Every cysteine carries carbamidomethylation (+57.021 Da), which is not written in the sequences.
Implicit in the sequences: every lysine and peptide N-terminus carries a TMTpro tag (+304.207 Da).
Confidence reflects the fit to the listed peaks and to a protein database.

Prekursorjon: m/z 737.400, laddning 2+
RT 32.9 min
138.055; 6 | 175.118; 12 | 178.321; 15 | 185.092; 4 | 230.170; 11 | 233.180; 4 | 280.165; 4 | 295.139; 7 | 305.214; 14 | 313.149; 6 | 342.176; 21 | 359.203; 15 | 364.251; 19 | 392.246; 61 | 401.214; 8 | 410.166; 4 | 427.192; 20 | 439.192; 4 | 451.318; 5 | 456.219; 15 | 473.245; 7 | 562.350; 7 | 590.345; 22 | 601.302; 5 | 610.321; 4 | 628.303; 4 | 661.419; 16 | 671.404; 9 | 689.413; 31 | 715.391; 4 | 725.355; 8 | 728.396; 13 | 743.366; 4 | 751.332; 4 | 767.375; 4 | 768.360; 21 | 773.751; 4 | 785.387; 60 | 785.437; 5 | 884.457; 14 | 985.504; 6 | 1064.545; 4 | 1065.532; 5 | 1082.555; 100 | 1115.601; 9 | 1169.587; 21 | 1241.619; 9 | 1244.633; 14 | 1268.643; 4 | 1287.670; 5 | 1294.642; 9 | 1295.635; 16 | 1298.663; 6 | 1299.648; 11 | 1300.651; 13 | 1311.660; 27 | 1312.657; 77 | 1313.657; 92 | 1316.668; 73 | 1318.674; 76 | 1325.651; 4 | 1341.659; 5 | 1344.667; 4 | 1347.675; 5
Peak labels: y1 +R (175.12), y3 +PS (359.20), y4 +N (473.25), y5 +Q (601.30), y7 +PS (785.39), y8 +V (884.46), y9 +T (985.50), y10 +P (1082.56), b1 +S (392.25), b3 +PT (590.35), b4 +V (689.41), b8 (1115.60), y3-NH3 (342.18), y4-NH3 (456.22), y7-H2O (767.38), y7-NH3 (768.36), y10-H2O (1064.55), y10-NH3 (1065.53), b4-H2O (671.40), a1 (364.25), a3 (562.35), a4 (661.42), precursor-H2O++ (728.40), PS internal (185.09), PSQ-H2O internal (295.14), PSQ internal (313.15), PSQN internal (427.19), PTVPSQ internal (610.32), tag ion (305.21)
Peptide: SPTVPSQNPSR
Probability: 0.99
Close rivals: none in contention
Modified residues: only the fixed ones
Theoretical neutral mass: 1472.7908 Da
Explained intensity: 48%
Bond coverage: 8 of 10
Protein match: Histone-lysine N-methyltransferase 2A (KMT2A, Q03164)
Order not fixed by the main ion series: P5-S6, P9-S10

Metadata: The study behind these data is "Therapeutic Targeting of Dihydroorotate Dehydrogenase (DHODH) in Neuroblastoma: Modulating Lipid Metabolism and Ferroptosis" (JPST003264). The sample derives from Homo sapiens. The study tests whether the multi-kinase inhibitor Regorafenib acts through DHODH inhibition in neuroblastoma. Proteomes of SK-N-BE(2)C cells treated with Regorafenib or DMSO were compared with DHODH shRNA knockdown and LacZ control cells, three biological replicates each. All samples were multiplexed in one TMTpro 18-plex set and fractionated. Recorded for this sample: strain: SK-N-BE(2)C; material: cells; medium: DMEM with 10% fetal bovine serum; mixed conditions: Regorafenib vs DMSO vehicle, DHODH shRNA knockdown vs LacZ control; fraction: fraction 7. Proteins were subjected to digestion with trypsin. Instrument: Orbitrap Fusion Lumos (fragmentation by HCD).